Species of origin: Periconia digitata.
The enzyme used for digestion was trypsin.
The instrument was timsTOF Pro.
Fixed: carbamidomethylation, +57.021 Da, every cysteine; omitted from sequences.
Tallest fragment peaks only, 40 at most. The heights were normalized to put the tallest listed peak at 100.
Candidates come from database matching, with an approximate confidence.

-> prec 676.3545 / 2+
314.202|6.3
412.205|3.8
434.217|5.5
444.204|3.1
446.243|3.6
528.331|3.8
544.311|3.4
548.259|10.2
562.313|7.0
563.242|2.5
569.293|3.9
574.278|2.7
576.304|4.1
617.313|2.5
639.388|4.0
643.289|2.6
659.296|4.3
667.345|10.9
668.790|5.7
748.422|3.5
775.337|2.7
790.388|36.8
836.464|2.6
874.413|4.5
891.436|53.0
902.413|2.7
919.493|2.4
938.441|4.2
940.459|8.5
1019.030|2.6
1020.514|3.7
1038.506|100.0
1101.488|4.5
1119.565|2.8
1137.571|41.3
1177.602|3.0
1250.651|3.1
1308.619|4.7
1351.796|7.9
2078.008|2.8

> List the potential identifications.
TLVFTLENGETK, confident

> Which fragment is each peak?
{"314.202": "b3", "434.217": "y4", "544.311": "b5-H2O", "548.259": "y5", "562.313": "b5", "569.293": "y10^2", "617.313": "y11-NH3^2", "659.296": "y6-H2O", "667.345": "prec-H2O^2", "790.388": "y7", "874.413": "y8-NH3", "891.436": "y8", "1020.514": "y9-H2O", "1038.506": "y9", "1119.565": "y10-H2O", "1137.571": "y10", "1250.651": "y11"}

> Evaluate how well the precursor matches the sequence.
Computed m/z 676.3588, giving -6.4 ppm error.

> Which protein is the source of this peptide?
Myosin-2 (PDIGIT_LOCUS6387, A0A9W4XIM7), residues 36 to 47.

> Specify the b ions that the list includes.
b3 and b5.

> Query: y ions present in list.
y4, y5, y7, y8, y9, y10 and y11.